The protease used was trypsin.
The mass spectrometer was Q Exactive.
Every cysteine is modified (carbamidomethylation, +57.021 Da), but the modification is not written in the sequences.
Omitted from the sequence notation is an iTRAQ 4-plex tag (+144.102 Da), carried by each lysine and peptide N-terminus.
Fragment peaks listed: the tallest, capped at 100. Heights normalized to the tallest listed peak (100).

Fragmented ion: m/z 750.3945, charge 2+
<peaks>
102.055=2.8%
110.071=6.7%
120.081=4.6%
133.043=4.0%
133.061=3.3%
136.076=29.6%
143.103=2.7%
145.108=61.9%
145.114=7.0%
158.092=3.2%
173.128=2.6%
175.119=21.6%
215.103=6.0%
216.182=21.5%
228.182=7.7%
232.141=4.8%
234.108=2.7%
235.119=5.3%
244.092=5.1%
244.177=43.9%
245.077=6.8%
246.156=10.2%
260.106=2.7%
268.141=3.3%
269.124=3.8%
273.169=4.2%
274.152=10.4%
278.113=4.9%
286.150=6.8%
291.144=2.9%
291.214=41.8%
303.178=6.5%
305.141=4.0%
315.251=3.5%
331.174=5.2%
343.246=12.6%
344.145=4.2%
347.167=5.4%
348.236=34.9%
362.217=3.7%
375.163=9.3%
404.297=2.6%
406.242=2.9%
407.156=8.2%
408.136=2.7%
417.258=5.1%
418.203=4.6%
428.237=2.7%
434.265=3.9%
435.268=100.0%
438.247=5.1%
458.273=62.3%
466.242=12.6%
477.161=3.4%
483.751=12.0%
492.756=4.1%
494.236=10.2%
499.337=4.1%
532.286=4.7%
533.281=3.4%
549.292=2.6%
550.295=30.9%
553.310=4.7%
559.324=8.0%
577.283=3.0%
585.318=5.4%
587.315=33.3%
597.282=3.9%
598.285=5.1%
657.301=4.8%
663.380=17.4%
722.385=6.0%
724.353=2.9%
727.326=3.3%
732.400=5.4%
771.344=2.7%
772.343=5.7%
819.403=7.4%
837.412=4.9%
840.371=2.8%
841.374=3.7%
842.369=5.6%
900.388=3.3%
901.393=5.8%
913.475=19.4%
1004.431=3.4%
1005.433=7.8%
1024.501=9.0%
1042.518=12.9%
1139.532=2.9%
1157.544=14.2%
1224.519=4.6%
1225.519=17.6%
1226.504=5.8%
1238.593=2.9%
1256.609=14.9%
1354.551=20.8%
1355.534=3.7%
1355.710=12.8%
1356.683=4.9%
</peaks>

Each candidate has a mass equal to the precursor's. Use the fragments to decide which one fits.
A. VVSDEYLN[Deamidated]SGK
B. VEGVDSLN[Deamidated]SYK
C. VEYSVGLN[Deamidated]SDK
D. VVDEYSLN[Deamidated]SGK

Which one? D, VVDEYSLN[Deamidated]SGK. Matching b and y ions: 10 for A, 3 for B, 5 for C and 14 for D.

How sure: confident
Assignments:
  291.214 y1 +K
  348.236 y2 +G
  435.268 y3 +S
  550.295 y4 +N[Deamidated]
  663.380 y5 +L
  913.475 y7 +YS
  1042.518 y8 +E
  1157.544 y9 +D
  1256.609 y10 +V
  244.177 b1 +V
  343.246 b2 +V
  458.273 b3 +D
  587.315 b4 +E
  837.412 b6 +YS
  417.258 y3-H2O
  532.286 y4-H2O
  732.400 y6-H2O
  1024.501 y8-H2O
  1139.532 y9-H2O
  1238.593 y10-H2O
  819.403 b6-H2O
  216.182 a1
  315.251 a2
  559.324 a4
  215.103 VD internal
  245.077 DE internal
  344.145 VDE internal
  102.055 imm(E)
  136.076 imm(Y)
  145.108 cleaved tag